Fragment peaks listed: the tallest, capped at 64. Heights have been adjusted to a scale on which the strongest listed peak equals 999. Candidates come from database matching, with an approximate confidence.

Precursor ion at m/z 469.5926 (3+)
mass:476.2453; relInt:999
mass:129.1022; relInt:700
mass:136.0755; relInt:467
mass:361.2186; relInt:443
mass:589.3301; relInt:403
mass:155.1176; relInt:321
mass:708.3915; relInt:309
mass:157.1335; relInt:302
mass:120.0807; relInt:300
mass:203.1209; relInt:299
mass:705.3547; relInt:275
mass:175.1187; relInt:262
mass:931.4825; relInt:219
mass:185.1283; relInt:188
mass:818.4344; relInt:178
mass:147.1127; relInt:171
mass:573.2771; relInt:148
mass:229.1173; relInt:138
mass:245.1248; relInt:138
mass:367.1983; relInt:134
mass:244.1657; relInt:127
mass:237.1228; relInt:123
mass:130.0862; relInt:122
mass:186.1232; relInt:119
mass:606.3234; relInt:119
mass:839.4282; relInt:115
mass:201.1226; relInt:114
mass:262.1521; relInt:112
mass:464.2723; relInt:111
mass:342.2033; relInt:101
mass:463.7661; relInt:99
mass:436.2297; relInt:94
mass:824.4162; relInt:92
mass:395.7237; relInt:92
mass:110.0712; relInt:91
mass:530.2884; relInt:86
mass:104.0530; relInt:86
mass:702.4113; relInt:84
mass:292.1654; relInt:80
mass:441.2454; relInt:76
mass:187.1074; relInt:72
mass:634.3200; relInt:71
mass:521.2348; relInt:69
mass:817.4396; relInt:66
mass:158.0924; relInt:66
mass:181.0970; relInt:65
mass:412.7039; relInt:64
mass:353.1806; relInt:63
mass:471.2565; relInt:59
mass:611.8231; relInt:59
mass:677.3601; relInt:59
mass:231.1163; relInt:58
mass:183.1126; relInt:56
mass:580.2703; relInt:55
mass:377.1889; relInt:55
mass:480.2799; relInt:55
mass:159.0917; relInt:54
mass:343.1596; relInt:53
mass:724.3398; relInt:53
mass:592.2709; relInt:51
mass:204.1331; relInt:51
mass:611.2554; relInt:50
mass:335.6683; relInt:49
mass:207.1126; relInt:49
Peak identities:
m/z 175.1187: y1
m/z 262.1521: y2
m/z 361.2186: y3
m/z 476.2453: y4
m/z 589.3301: y5
m/z 702.4113: y6
m/z 817.4396: y7
m/z 931.4825: y8
m/z 530.2884: y9++
m/z 611.8231: y10++
m/z 185.1283: b2
m/z 705.3547: b6
m/z 353.1806: b6++
m/z 818.4344: b7
m/z 158.0924: y1-NH3
m/z 245.1248: y2-NH3
m/z 157.1335: a2
m/z 677.3601: a6
m/z 187.1074: internal-VS
m/z 201.1226: internal-DL-CO
m/z 229.1173: internal-DL
m/z 292.1654: internal-YK
m/z 342.2033: internal-DLI
m/z 343.1596: internal-NDL
m/z 471.2565: internal-KNDL
m/z 521.2348: internal-YKND
m/z 136.0755: Imm-Y
Best match: LAYKNDLIDVSR
Match probability: 99%
Modified residues: none
Share of listed intensity explained: 52%
Bonds covered: 10 of 11
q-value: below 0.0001
Residues whose order the peaks leave open: L1-A2

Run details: Sample organism: Maribacter sp. MAR_2009_72. Experimental condition: strain: MAR_2009_72 (DSM 29384); material: cells; medium: HaHa_100V with 0.3 g/L casamino acids; treatment: galactose; dose: 2 g/L; time: harvest at OD600 0.25. Digestion of the proteins employed trypsin. The instrument in this experiment was Q Exactive HF; ions were fragmented by HCD.